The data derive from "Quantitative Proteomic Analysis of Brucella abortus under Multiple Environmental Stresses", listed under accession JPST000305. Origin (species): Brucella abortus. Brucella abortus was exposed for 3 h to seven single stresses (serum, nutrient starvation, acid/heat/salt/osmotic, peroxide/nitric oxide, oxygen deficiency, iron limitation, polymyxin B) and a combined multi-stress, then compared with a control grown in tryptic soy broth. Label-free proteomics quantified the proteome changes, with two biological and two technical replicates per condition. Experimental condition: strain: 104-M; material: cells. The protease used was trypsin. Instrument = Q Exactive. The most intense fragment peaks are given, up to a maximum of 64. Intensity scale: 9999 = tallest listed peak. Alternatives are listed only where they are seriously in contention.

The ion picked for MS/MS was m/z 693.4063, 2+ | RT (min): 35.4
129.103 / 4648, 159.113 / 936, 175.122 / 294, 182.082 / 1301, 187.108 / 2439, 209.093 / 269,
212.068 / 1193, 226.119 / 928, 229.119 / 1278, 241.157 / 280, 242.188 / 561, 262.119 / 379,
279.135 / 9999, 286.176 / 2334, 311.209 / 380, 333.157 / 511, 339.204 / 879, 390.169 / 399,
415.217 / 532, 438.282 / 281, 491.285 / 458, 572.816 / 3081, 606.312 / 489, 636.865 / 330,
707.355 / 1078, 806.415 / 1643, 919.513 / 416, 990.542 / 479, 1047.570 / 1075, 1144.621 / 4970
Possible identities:
* LKPGAIVTDVGSTK (prob. 99%)
Modifications: none | Elemental formula: C61H108N16O20 | Calculated mass: 1384.7926 Da | Error: +3.9 ppm | Protein match: prephenate dehydrogenase (tyrC, Q57AR6) | Precursor neutral mass: 1384.798 Da | Termini: one end was not made by the enzyme
What each peak is:
- y1-H2O, 129.103
- int(PGA), 226.119
- b2, 242.188
- int(PGAI), 339.204
- int(VTDV), 415.217
- y5, 491.285
- y12²⁺, 572.816
- y6, 606.312
- y13²⁺, 636.865
- y7, 707.355
- y9, 919.513
- y10, 990.542
- y11, 1047.570
- y12, 1144.621